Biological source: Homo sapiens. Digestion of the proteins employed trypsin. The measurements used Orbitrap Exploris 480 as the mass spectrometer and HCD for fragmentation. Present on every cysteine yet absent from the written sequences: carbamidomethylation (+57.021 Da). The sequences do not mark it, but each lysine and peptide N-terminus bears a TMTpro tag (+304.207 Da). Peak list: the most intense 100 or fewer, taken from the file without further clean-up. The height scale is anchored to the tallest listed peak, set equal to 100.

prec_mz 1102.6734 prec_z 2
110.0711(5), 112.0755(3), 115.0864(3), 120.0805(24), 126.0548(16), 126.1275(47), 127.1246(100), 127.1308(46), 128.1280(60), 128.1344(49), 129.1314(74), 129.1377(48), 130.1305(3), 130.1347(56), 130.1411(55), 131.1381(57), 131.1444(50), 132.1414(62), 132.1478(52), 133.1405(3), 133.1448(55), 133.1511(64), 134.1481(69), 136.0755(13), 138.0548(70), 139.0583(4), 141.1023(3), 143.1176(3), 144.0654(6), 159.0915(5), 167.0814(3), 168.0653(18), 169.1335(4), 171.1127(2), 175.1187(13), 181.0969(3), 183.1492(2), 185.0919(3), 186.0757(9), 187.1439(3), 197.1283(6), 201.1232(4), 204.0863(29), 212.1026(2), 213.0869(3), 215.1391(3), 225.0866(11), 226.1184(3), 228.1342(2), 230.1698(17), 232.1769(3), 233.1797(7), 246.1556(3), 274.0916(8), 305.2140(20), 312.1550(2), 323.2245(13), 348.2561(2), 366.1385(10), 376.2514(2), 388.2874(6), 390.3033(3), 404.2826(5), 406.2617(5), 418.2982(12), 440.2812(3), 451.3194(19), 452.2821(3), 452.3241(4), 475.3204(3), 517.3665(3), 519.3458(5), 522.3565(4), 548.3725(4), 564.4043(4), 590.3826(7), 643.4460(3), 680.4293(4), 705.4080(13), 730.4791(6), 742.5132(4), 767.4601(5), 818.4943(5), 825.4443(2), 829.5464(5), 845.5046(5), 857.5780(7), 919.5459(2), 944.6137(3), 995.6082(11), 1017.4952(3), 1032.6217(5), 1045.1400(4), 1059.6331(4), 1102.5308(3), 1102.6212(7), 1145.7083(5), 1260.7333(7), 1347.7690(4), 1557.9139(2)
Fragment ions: {"126.1275": "reporter", "127.1246": "reporter", "127.1308": "reporter", "128.1280": "reporter", "128.1344": "reporter", "129.1314": "reporter", "129.1377": "reporter", "130.1305": "reporter", "130.1347": "reporter", "130.1411": "reporter", "131.1381": "reporter", "131.1444": "reporter", "132.1414": "reporter", "132.1478": "reporter", "133.1405": "reporter", "133.1448": "reporter", "133.1511": "reporter", "134.1481": "reporter", "197.1283": "y2-H2O", "215.1391": "y2", "305.2140": "cleaved tag", "406.2617": "b1", "519.3458": "b2", "590.3826": "b3", "705.4080": "b4", "742.5132": "y4-H2O", "818.4943": "b5", "857.5780": "y5", "919.5459": "b6", "944.6137": "y6", "995.6082": "b13^2", "1032.6217": "b7", "1045.1400": "b14^2", "1059.6331": "y7", "1145.7083": "b8", "1260.7333": "b9", "1347.7690": "b10", "1557.9139": "b12"}
Call: TLADLTLLDSPIKVP [0.99]
Calculated monoisotopic mass: 2203.3325 Da
Backbone bonds with an ion: 13 of 14
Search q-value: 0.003
Protein: Apolipoprotein B-100 (APOB, P04114)
Taxon: Homo sapiens
Precursor neutral mass: 2203.332 Da
Residues the ladder does not order: P11-I12